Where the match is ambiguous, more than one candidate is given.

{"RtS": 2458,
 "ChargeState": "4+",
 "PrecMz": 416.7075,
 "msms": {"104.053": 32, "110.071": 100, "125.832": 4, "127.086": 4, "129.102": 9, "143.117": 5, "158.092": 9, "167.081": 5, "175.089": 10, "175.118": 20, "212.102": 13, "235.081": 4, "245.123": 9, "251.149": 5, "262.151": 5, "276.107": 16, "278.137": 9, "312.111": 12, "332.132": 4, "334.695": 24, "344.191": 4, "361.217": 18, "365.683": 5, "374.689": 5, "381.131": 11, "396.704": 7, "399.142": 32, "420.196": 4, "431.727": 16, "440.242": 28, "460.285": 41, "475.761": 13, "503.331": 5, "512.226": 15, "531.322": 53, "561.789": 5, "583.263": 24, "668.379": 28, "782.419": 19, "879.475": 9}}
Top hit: SC[+71.0371]HLAMAPNHAVVSR, probability 0.70 or anything else, probability 0.30
Measured neutral mass: 1662.801 Da
Fragment assignments: y1 175.12 | y2 262.15 | y3 361.22 | y4 460.29 | y5 531.32 | y6 668.38 | y6(2+) 334.70 | y7 782.42 | y8 879.48 | y8(2+) 440.24 | y9(2+) 475.76 | b3 399.14 | b4 512.23 | b5 583.26 | y1-NH3 158.09 | y2-NH3 245.12 | y3-NH3 344.19 | y8-NH3(2+) 431.73 | b3-H2O 381.13 | int. PN 212.10 | int. HL 251.15 | int. C[+71.0371]H 312.11 | int. APNH 420.20 | M immonium 104.05 | H immonium 110.07

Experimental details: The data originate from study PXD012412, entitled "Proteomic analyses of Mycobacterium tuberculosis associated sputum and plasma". Organisms in this study: Mycobacterium tuberculosis and Homo sapiens. Experimental condition: extract: FASP tryptic digest. Cleaved with trypsin. The mass spectrometer used was Q Exactive, with HCD as the fragmentation method.